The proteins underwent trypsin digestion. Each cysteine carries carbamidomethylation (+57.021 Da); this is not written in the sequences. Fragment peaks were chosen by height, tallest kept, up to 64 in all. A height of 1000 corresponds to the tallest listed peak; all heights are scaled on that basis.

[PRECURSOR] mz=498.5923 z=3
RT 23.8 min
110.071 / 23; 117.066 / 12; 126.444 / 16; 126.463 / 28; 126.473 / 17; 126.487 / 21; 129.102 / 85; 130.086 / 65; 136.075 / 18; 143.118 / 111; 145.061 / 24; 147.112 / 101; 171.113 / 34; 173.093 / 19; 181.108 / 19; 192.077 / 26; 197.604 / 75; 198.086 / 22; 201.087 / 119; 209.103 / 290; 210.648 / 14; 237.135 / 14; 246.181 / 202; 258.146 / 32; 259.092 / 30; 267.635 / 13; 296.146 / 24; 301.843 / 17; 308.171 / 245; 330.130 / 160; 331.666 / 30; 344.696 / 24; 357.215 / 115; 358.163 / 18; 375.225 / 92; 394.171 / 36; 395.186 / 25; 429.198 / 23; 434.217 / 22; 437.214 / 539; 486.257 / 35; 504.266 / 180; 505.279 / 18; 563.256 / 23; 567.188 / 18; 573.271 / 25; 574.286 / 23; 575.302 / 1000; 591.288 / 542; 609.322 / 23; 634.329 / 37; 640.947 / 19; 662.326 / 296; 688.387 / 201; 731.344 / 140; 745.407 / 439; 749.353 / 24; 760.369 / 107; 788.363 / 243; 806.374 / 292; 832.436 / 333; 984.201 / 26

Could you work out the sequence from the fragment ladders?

The 3+ precursor at m/z 498.5923 corresponds to a neutral mass of 1492.755 Da.

y ladder, starting at 19.018 for water plus a proton, read from the C-terminus:
y1 147.112: +128.094 = K
y2 246.181: +99.069 = V
y3 375.225: +129.044 = E
y4 504.266: +129.041 = E
y5 575.302: +71.036 = A
y6 688.387: +113.085 = L/I
y7 745.407: +57.020 = G
y8 832.436: +87.029 = S
From the last y ion up to MH+: 661.33 = a gap, left open

b ladder from the N-terminus, baseline proton = 1.007:
b2 209.103: +208.096 = a gap, perhaps A + H
b3 308.171: +99.068 = V
b4 437.214: +129.043 = E
b6 591.288: +154.074 = a gap, perhaps G + P
b7 662.326: +71.038 = A
b8 749.353: +87.027 = S
b9 806.374: +57.021 = G

These singly charged ions give only part of the sequence: {208.096}VE{154.074}ASGLAEEVK. Mass does not tell L from I, so L stands for either.

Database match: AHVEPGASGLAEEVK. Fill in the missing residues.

Gap 208.096 -> AH (208.096)
Gap 154.074 -> PG (154.074)
Calculated mass 1492.752 Da; observed 1492.755 Da.

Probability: 99%
Fragment assignments: y1 147.112 | y2 246.181 | y3 375.225 | y4 504.266 | y5 575.302 | y6 688.387 | y6++ 344.696 | y7 745.407 | y8 832.436 | b2 209.103 | b3 308.171 | b4 437.214 | b5++ 267.635 | b6 591.288 | b6++ 296.146 | b7 662.326 | b7++ 331.666 | b8 749.353 | b9 806.374 | y1-H2O 129.102 | y1-NH3 130.086 | y3-H2O 357.215 | y4-H2O 486.257 | y13-H2O++ 634.329 | b6-H2O 573.271 | b8-H2O 731.344 | b9-H2O 788.363 | a2 181.108 | internal-SG-CO 117.066 | internal-GL-CO 143.118 | internal-SG 145.061 | internal-GL 171.113 | internal-AE-CO 173.093 | internal-AE 201.087 | internal-HV 237.135 | internal-SGL 258.146 | internal-EE 259.092 | internal-AEE 330.130 | internal-EEV 358.163 | internal-AEEV 429.198 | immonium H 110.071